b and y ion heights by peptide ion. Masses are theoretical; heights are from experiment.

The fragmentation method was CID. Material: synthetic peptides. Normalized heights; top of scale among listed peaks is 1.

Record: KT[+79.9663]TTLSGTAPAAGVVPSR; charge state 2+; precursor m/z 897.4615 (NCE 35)
310.116,0.06 b2
359.204,0.36 y3
411.164,0.02 b3
427.248,0.02 y9^2
458.272,0.19 y4
462.767,0.02 y10^2
471.221,0.01 b9^2
512.212,0.02 b4
513.291,0.01 y11^2
541.801,0.02 y12^2
557.341,0.06 y5
585.317,0.03 y13^2
614.362,0.25 y6
619.295,0.01 b13^2
625.296,0.12 b5
641.859,0.03 y14^2
668.829,0.05 b14^2
685.399,0.11 y7
692.383,0.04 y15^2
712.328,0.10 b6
718.363,0.03 b15^2
742.907,0.03 y16^2
756.436,0.07 y8
766.890,0.12 b16^2
769.349,0.06 b7
810.406,0.05 b17^2
833.414,0.27 y17^2
853.489,1.00 y9
870.397,0.19 b8
924.526,0.37 y10
941.434,0.14 b9
1025.574,0.16 y11
1082.595,0.35 y12
1109.524,0.05 b11
1169.627,0.51 y13
1180.561,0.05 b12
1237.582,0.02 b13
1282.711,0.16 y14
1336.651,0.12 b14
1383.759,0.09 y15
1435.719,0.28 b15
1484.807,0.20 y16
1532.772,0.02 b16
1619.804,0.03 b17

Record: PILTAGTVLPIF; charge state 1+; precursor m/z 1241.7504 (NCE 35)
425.276,0.03 b4
489.307,0.03 y4
496.313,0.06 b5
553.334,0.05 b6
654.382,0.06 b7
746.445,0.03 y7
753.451,0.30 b8
817.482,0.03 y8
866.535,1.00 b9
918.529,0.03 y9
963.587,0.17 b10
1031.614,0.03 y10
1076.671,0.64 b11

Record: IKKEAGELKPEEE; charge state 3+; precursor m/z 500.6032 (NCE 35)
148.060,0.09 y1
242.186,0.08 b2
277.103,0.01 y2
314.195,0.05 b6^2
316.150,0.01 y5^2
370.281,0.08 b3
372.692,0.06 y6^2
378.716,0.22 b7^2
406.146,0.02 y3
435.258,0.12 b8^2
437.214,0.05 y7^2
465.724,0.05 y8^2
547.832,0.03 b10^2
570.361,0.07 b5
612.353,0.51 b11^2
627.382,0.12 b6
629.812,0.58 y11^2
631.293,0.18 y5
676.875,1.00 b12^2
693.859,0.67 y12^2
744.377,0.19 y6
756.425,0.14 b7
869.509,0.10 b8
873.420,0.02 y7
930.441,0.01 y8
997.604,0.02 b9

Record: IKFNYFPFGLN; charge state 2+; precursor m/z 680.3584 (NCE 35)
242.186,0.04 b2
246.145,0.01 y2
303.166,0.03 y3
389.255,0.05 b3
450.235,0.04 y4
503.298,0.04 b4
529.279,0.08 b8^2
547.287,1.00 y5
557.790,0.10 b9^2
614.332,0.12 b10^2
623.816,0.08 y10^2
666.361,0.39 b5
694.356,0.71 y6
813.429,1.00 b6
857.419,0.06 y7
910.482,0.04 b7
971.462,0.09 y8
1057.551,0.16 b8
1114.572,0.11 b9
1118.531,0.18 y9
1227.656,0.24 b10
1246.625,0.02 y10

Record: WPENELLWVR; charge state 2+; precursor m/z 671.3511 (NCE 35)
274.187,0.44 y2
284.139,0.09 b2
343.721,0.01 y5^2
413.182,0.19 b3
460.267,0.93 y3
465.264,0.06 y7^2
527.225,0.05 b4
529.785,0.02 y8^2
573.351,0.65 y4
578.311,1.00 y9^2
656.267,0.15 b5
686.435,0.65 y5
769.352,0.10 b6
815.477,0.24 y6
882.436,0.10 b7
929.520,0.68 y7
1058.563,0.45 y8
1068.515,0.06 b8
1155.616,0.60 y9
1167.583,0.07 b9

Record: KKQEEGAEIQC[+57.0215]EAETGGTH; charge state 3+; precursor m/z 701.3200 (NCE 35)
257.124,0.06 y2
257.653,0.03 b4^2
314.146,0.06 y3
371.167,0.19 y4
385.256,0.02 b3
386.203,0.04 b7^2
401.172,0.04 y8^2
450.725,0.11 b8^2
472.215,0.57 y5
481.188,0.15 y9^2
507.267,0.30 b9^2
514.298,0.12 b4
545.217,0.20 y10^2
571.296,0.58 b10^2
601.258,0.47 y6
601.759,0.15 y11^2
643.341,0.21 b5
651.311,0.39 b11^2
666.280,0.04 y12^2
672.295,0.80 y7
715.833,0.37 b12^2
730.310,0.05 y14^2
751.351,0.45 b13^2
771.400,0.15 b7
794.831,0.06 y15^2
801.337,0.48 y8
815.872,0.53 b14^2
859.352,0.04 y16^2
866.396,0.29 b15^2
894.907,0.11 b16^2
900.442,0.38 b8
923.381,0.10 y17^2
961.368,1.00 y9
973.942,0.34 b18^2
987.429,0.11 y18^2
1013.526,0.41 b9
1089.427,0.21 y10
1141.585,0.15 b10
1202.511,0.05 y11
1301.615,0.01 b11

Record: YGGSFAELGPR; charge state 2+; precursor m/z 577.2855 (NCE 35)
175.119,0.03 y1
221.092,0.14 b2
272.172,0.17 y2
278.114,0.08 b3
329.193,0.67 y3
365.146,0.14 b4
395.216,0.04 y7^2
438.732,0.01 y8^2
442.277,0.49 y4
467.243,0.11 y9^2
495.754,0.04 y10^2
512.214,0.18 b5
571.320,0.48 y5
583.251,0.02 b6
642.357,1.00 y6
712.294,0.28 b7
789.425,0.76 y7
825.378,0.35 b8
876.457,0.20 y8
882.399,0.10 b9
933.479,0.39 y9
990.500,0.22 y10

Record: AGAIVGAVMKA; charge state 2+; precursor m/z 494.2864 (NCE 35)
200.103,0.10 b3
218.150,0.11 y2
260.152,0.15 y5^2
313.187,0.31 b4
338.197,0.01 y7^2
349.190,0.11 y3
394.739,0.06 y8^2
412.255,1.00 b5
430.257,0.09 y9^2
448.259,0.11 y4
449.763,0.80 b10^2
458.768,0.06 y10^2
469.277,0.16 b6
519.296,0.08 y5
540.314,0.36 b7
576.317,0.62 y6
639.382,0.23 b8
675.386,0.55 y7
770.423,0.49 b9
788.470,0.09 y8
859.507,0.03 y9
898.518,0.04 b10

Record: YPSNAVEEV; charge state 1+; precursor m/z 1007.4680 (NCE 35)
348.155,0.04 b3
376.171,0.04 y3
462.198,0.17 b4
533.235,0.40 b5
546.277,0.01 y5
632.304,1.00 b6
660.320,0.06 y6
747.352,0.11 y7
761.346,0.87 b7
844.405,0.20 y8
890.389,1.00 b8

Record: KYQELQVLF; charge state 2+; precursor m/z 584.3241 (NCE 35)
166.086,0.04 y1
279.170,0.28 y2
292.166,0.02 b2
378.239,0.13 y3
395.708,0.05 b6^2
420.224,0.07 b3
445.243,0.59 b7^2
501.785,1.00 b8^2
506.297,0.22 y4
549.267,0.07 b4
619.381,0.05 y5
662.351,0.35 b5
748.424,0.04 y6
790.409,0.42 b6
876.483,0.01 y7
889.478,0.96 b7
1002.562,0.53 b8